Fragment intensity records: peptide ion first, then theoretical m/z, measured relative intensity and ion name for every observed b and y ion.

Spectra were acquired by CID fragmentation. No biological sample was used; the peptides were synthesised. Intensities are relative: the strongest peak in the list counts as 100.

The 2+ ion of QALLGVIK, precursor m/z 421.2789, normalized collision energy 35
147.1128 13 y1
200.1030 6 b2
260.1969 50 y2
265.1891 1 y5++
313.1870 3 b3
321.7311 13 y6++
357.2496 1 y7++
359.2653 8 y3
416.2867 100 y4
426.2711 1 b4
483.2926 1 b5
529.3708 31 y5
582.3610 1 b6
642.4549 19 y6
695.4450 1 b7
713.4920 2 y7

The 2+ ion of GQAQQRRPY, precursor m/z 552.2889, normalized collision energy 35
182.0812 1 y1
186.0873 25 b2
257.1244 11 b3
279.1339 41 y2
296.1717 2 y4++
360.2010 1 y5++
385.1830 4 b4
413.2256 100 b7++
424.2303 6 y6++
435.2350 31 y3
459.7488 17 y7++
461.7519 17 b8++
513.2416 5 b5
591.3362 4 y4
669.3427 17 b6
719.3947 2 y5
825.4438 5 b7
847.4533 1 y6
918.4904 1 y7

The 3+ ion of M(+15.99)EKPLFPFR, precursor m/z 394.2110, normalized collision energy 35
175.1190 1 y1
203.0938 1 b3++
210.1237 38 y3++
251.6201 1 b4++
277.0853 1 b2
283.6579 8 y4++
308.1622 3 b5++
322.1874 9 y2
340.2000 1 y5++
381.6964 66 b6++
388.7263 2 y6++
405.1802 1 b3
419.2401 100 y3
430.2227 1 b7++
452.7738 2 y7++
502.2330 1 b4
503.7570 1 b8++
517.2951 2 y8++
566.3085 5 y4
615.3171 9 b5
679.3926 1 y5
762.3855 11 b6
776.4454 1 y6
859.4382 1 b7

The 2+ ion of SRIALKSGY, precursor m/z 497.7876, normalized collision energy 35
182.0812 25 y1
239.1026 11 y2
244.1404 6 b2
271.1765 1 b5++
284.1605 1 y5++
319.6790 1 y6++
326.1347 13 y3
335.2239 3 b6++
357.2245 3 b3
376.2211 1 y7++
378.7400 41 b7++
407.2507 32 b8++
428.2616 14 b4
454.2296 17 y4
454.2716 17 y8++
541.3456 53 b5
567.3137 6 y5
638.3508 5 y6
669.4406 100 b6
751.4349 7 y7
756.4727 5 b7
813.4941 3 b8
907.5359 1 y8

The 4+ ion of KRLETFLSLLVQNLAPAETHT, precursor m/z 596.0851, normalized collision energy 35
210.1308 1 b5+++
244.1110 1 y4++
257.1244 1 y2
259.1536 1 b6+++
264.1686 1 b4++
285.2033 1 b2
314.6925 1 b5++
328.1559 27 y6++
358.1721 1 y3
363.6745 6 y7++
388.2267 1 b6++
398.2874 1 b3
401.2483 1 b10+++
420.2165 1 y8++
434.2711 3 b11+++
444.7687 1 b7++
476.9573 4 b12+++
477.2380 4 y9++
487.2147 1 y4
488.2847 1 b8++
527.3300 1 b4
541.2673 2 y10++
544.8268 3 b9++
558.2518 3 y5
601.3688 5 b10++
608.6962 1 b16+++
628.3777 1 b5
632.3753 1 b17+++
647.3435 1 y12++
650.9030 10 b11++
655.3046 100 y6
703.8856 1 y13++
709.0720 1 b19+++
714.9323 9 b12++
726.3417 26 y7
747.4016 1 y14++
751.7461 1 y20+++
754.7584 2 b20+++
771.9537 60 b13++
775.4461 1 b6
803.9436 1 y15++
828.4958 45 b14++
839.4258 2 y8
864.0143 60 b15++
877.4778 1 y16++
888.5302 1 b7
912.5407 1 b16++
928.0016 1 y17++
953.4687 2 y9
975.5622 1 b8
992.5229 1 y18++
1012.5806 1 b18++
1081.5272 1 y10
1088.6462 1 b9
1201.7303 1 b10

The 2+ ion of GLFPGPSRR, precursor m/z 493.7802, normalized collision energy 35
171.1128 2 b2
175.1190 9 y1
258.1561 4 y4++
286.6668 3 y5++
318.1812 8 b3
331.2201 1 y2
335.1932 100 y6++
408.7274 41 y7++
415.2340 1 b4
418.2521 1 y3
465.2694 4 y8++
472.2554 3 b5
515.3049 4 y4
569.3082 1 b6
572.3263 8 y5
656.3402 1 b7
669.3791 29 y6
812.4413 14 b8
816.4475 1 y7
929.5316 1 y8

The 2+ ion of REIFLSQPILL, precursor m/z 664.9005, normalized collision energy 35
245.1860 10 y2
286.1510 1 b2
330.1974 1 b5++
358.2700 1 y3
399.2350 3 b3
437.7427 1 b7++
455.3228 36 y4
486.2691 6 b8++
542.8111 33 b9++
546.3035 4 b4
583.3813 5 y5
599.3531 100 b10++
659.3875 5 b5
670.4134 1 y6
746.4196 5 b6
783.4974 2 y7
874.4781 46 b7
930.5659 2 y8
971.5309 1 b8
1043.6499 1 y9
1084.6150 22 b9
1197.6990 1 b10

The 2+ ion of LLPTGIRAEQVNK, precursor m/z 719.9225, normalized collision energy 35
227.1754 1 b2
261.1557 3 y2
324.2282 1 b3
360.2242 2 y3
376.2449 1 b7++
425.2758 1 b4
476.2847 1 b9++
479.2774 1 y8++
482.2973 1 b5
488.2827 3 y4
507.7882 1 y9++
540.3140 1 b10++
558.3120 1 y10++
595.3813 1 b6
606.8384 100 y11++
617.3253 1 y5
646.8697 1 b12++
663.3804 6 y12++
688.3624 4 y6
751.4825 1 b7
822.5196 1 b8
844.4636 2 y7
951.5622 6 b9
957.5476 1 y8
1014.5691 2 y9
1079.6207 3 b10
1115.6167 1 y10
1178.6892 7 b11
1212.6696 10 y11
1292.7321 3 b12
1325.7535 1 y12

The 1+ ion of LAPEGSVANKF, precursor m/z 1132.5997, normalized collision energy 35
408.2242 1 y3
411.2238 1 b4
468.2453 1 b5
479.2613 4 y4
555.2773 1 b6
578.3297 3 y5
654.3457 5 b7
665.3617 2 y6
722.3832 12 y7
725.3828 6 b8
839.4258 7 b9
851.4258 1 y8
948.4785 100 y9
967.5208 17 b10
1019.5156 3 y10

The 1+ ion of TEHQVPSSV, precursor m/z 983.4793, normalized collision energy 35
368.1565 4 b3
389.2031 3 y4
488.2715 3 y5
496.2150 22 b4
595.2834 100 b5
616.3301 1 y6
692.3362 2 b6
753.3890 16 y7
779.3682 2 b7
866.4003 7 b8

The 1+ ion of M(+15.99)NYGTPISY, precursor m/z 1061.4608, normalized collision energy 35
382.1973 1 y3
425.1489 19 b3
479.2500 100 y4
482.1704 4 b4
580.2977 11 y5
583.2181 60 b5
637.3192 13 y6
680.2708 2 b6
793.3549 53 b7
800.3825 35 y7
880.3869 29 b8
914.4254 1 y8

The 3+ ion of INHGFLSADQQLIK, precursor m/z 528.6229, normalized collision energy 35
147.1128 1 y1
183.1002 1 b3++
187.1441 1 y3++
211.6110 1 b4++
228.1343 2 b2
251.1734 1 y4++
260.1969 29 y2
285.1452 1 b5++
315.2027 5 y5++
365.1932 2 b3
372.7162 15 y6++
373.2809 23 y3
385.2032 9 b7++
408.2347 46 y7++
451.7507 1 y8++
478.2352 34 b9++
501.3395 22 y4
508.2928 12 y9++
542.2645 9 b10++
569.2831 33 b5
581.8270 1 y10++
606.2938 35 b11++
610.3377 1 y11++
629.3981 33 y5
662.8359 58 b12++
678.8671 1 y12++
682.3671 55 b6
735.8886 1 y13++
744.4250 100 y6
769.3992 20 b7
815.4622 42 y7
840.4363 9 b8
902.4942 29 y8
955.4632 3 b9
1015.5782 1 y9
1083.5217 1 b10
1162.6466 1 y10
1211.5803 1 b11
1219.6681 1 y11
1324.6644 1 b12

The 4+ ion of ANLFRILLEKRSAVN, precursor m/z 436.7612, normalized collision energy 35
133.0608 2 y1
186.0873 16 b2
232.1292 1 y2
299.1714 5 b3
301.6741 2 b5++
303.1663 1 y3
337.7008 10 y6++
343.8732 5 y9+++
358.2161 1 b6++
381.5679 3 y10+++
402.2221 6 y7++
414.7581 8 b7++
446.2398 1 b4
452.2821 1 b11+++
458.7642 31 y8++
471.3002 1 b8++
481.2928 1 b12+++
482.6244 100 y12+++
515.3062 38 y9++
535.8215 1 b9++
537.9946 6 b14+++
546.2994 1 y5
558.3334 83 y14+++
571.8482 19 y10++
599.8690 1 b10++
602.3409 1 b5
674.3944 3 y6
715.4250 2 b6
721.4355 1 b12++
756.9541 1 b13++
803.4370 1 y7
828.5090 1 b7